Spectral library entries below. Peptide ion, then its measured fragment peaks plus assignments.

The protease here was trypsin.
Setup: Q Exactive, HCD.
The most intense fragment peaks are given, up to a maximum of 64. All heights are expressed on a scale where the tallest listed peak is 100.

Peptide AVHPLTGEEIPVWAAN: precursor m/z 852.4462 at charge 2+
• 183.149 19%
• 187.071 22% y(2)-NH3+
• 197.129 40%
• 201.124 6%
• 204.098 18% y(2)+
• 211.145 22%
• 211.181 17%
• 227.103 5%
• 229.119 5%
• 230.129 16%
• 235.119 6%
• 239.176 6%
• 247.109 6%
• 251.151 5%
• 258.125 22%
• 263.106 5%
• 275.136 5% y(3)+
• 282.182 7%
• 286.141 6%
• 290.160 11% b(3)-H2O+
• 299.172 6%
• 304.129 16%
• 308.172 37% b(3)+
• 312.193 7% int(PLT)
• 329.161 17% int(WAA)
• 369.176 5%
• 373.209 5%
• 383.208 31% int(PVW)
• 415.161 25%
• 433.173 26%
• 454.246 31% int(PVWA)
• 461.216 6% y(4)+
• 467.738 7% b(9)++
• 487.225 7%
• 498.255 14% int(PLTGE)
• 504.247 6%
• 505.240 6%
• 514.225 7%
• 518.312 5% b(5)+
• 525.284 7% int(PVWAA)
• 532.242 17%
• 601.347 6% b(6)-H2O+
• 609.290 12%
• 619.351 6% b(6)+
• 627.293 28%
• 631.313 5%
• 712.388 7%
• 740.389 22%
• 764.355 14%
• 801.412 12%
• 805.419 17% b(8)+
• 837.424 6%
• 843.029 5%
• 849.449 5%
• 906.479 5%
• 934.462 100% b(9)+
• 1019.551 14% a(10)+
• 1029.531 7% b(10)-H2O+
• 1047.550 77% b(10)+
• 1073.553 6%
• 1082.584 20%
• 1144.603 5% b(11)+
• 1215.665 7%
• 1243.672 44% b(12)+
Estimated probability: 99%

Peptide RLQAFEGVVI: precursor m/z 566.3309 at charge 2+
• 185.165 4%
• 219.149 2%
• 223.109 1%
• 225.171 2%
• 231.171 15% y(2)+
• 301.190 2%
• 304.164 2%
• 308.683 1% b(5)++
• 333.123 1%
• 398.251 4% b(3)+
• 441.294 1% a(4)+
• 445.673 1%
• 453.232 1%
• 469.289 8% b(4)+
• 514.282 7%
• 549.268 1%
• 556.806 7%
• 560.670 2%
• 571.328 1%
• 588.358 2% a(5)+
• 599.330 1% b(5)-NH3+
• 616.360 10% b(5)+
• 619.797 1%
• 620.308 5%
• 623.293 1%
• 717.406 7% a(6)+
• 728.376 2% b(6)-NH3+
• 745.399 15% b(6)+
• 774.427 11% a(7)+
• 785.399 6% b(7)-NH3+
• 786.389 1%
• 802.267 2%
• 802.421 81% b(7)+
• 802.578 1%
• 856.468 9%
• 873.495 100% a(8)+
• 873.625 1%
• 901.489 37% b(8)+
• 972.562 17%
• 1000.547 4%
• 1001.564 1%
Estimated probability: 99%